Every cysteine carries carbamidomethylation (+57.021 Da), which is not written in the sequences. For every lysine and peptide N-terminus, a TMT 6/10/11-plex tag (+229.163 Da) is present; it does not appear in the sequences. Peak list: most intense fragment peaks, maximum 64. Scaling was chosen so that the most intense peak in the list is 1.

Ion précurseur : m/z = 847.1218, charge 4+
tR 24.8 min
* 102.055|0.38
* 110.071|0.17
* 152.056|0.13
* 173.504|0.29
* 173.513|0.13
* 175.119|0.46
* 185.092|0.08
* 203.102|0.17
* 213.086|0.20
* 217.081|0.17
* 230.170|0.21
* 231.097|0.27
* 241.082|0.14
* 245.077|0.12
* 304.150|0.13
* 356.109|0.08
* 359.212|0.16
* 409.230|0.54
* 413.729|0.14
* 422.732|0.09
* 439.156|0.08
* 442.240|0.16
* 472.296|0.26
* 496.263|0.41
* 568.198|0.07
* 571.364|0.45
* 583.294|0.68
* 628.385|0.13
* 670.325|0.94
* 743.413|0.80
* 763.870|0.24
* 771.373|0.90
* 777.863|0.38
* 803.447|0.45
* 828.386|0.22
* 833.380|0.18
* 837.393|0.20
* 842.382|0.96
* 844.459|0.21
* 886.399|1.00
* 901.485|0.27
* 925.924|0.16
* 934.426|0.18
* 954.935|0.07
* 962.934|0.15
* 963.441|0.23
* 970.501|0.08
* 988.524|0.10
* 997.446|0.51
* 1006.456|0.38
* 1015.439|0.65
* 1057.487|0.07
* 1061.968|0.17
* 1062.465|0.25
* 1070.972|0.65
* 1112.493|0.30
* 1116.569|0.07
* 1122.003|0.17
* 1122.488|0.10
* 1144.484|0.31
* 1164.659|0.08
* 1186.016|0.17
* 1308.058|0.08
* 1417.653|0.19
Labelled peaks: 175.119 [y1 +R] | 409.230 [y3 +PH] | 496.263 [y4 +S] | 583.294 [y5 +S] | 670.325 [y6 +S] | 771.373 [y7 +T] | 886.399 [y8 +D] | 1015.439 [y9 +E] | 1144.484 [y10 +E] | 359.212 [b1 +E] | 472.296 [b2 +L] | 571.364 [b3 +V] | 628.385 [b4 +G] | 743.413 [b5 +D] | 844.459 [b6 +T] | 901.485 [b7 +G] | 1116.569 [b9 +SQ] | 1417.653 [b12 +EGD] | 777.863 [b13++ +H] | 842.382 [b14++ +E] | 934.426 [b16++ +PS] | 962.934 [b17++ +G] | 1006.456 [b18++ +S] | 1070.972 [b19++ +E] | 1186.016 [b21++ +TE] | 1308.058 [b23++ +ED] | 970.501 [b8-H2O] | 833.380 [b14-H2O++] | 1061.968 [b19-H2O++] | 1062.465 [b19-NH3++] | 1112.493 [b20-H2O++] | 185.092 [int(PS)] | 203.102 [int(ET-CO)] | 213.086 [int(ET-H2O)] | 217.081 [int(DT)] | 231.097 [int(ET)] | 245.077 [int(ED)] | 439.156 [int(EGDH)] | 102.055 [immonium E] | 110.071 [immonium H] | 230.170 [whole tag] | 963.441 [b17++ iso1]
Assignment: ELVGDTGSQEGDHEPSGSETEEDTSSSPHR (confident, 99%)
Calculated mass: 3384.4665 Da | Explained intensity: 79% | Backbone bonds with an ion: 24 of 29 | From protein: Small integral membrane protein 13 (SMIM13, P0DJ93) | Position in protein: 43-72 | Organism: Homo sapiens | Observed mass: 3384.458 Da | Stretches of unproven order: S8-Q9, E10-D12, P15-S16, P28-H29

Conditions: This one is from Homo sapiens. SDS lysis of frozen tumour tissue, pooling per subgroup, trypsin digestion, TMT 4-plex labelling, basic pH RP fractionation into 12 fractions, TiO2 phosphopeptide enrichment; nanoLC-MS/MS on Orbitrap Fusion/Velos, HCD, data-dependent. Protein cleavage by trypsin. Fragmented using HCD.